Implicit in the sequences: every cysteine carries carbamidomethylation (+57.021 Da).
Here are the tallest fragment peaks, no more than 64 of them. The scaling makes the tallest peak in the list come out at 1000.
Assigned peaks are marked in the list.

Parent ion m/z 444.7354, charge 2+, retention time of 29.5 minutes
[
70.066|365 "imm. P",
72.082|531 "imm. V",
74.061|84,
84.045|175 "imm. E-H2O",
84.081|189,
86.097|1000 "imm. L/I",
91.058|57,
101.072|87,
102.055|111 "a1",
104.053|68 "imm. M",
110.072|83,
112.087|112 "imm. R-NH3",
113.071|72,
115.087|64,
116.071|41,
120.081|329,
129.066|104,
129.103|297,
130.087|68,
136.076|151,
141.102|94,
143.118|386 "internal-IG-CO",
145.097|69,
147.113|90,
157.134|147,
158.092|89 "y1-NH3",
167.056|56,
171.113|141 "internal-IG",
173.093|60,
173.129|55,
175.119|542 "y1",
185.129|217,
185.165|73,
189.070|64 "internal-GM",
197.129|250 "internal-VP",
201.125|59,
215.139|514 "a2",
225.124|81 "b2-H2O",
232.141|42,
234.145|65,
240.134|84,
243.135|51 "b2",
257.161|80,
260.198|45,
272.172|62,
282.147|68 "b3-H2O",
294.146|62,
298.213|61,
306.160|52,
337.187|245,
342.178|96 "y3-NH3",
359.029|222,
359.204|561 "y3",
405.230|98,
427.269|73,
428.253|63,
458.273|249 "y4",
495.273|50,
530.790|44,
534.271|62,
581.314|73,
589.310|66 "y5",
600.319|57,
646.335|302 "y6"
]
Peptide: EIGMVPSR (99%)
Molecular formula: C37H65N11O12S
Calculated mass: 887.4535 Da
Precursor error: +3.1 ppm
Intensity explained: 59%
Cleavages seen: 5 of 7
Neutral mass: 887.456 Da
Order not shown by the fragments: E1-I2, P6-S7

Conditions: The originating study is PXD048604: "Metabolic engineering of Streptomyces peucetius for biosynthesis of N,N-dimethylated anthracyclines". Taxonomy: Streptomyces peucetius subsp. caesius. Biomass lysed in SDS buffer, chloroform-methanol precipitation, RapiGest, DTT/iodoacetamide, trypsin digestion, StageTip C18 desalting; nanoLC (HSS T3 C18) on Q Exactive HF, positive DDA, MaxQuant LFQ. Proteins were proteolysed with trypsin. The peptide ions were fragmented by HCD; the mass spectrometer was Q Exactive HF.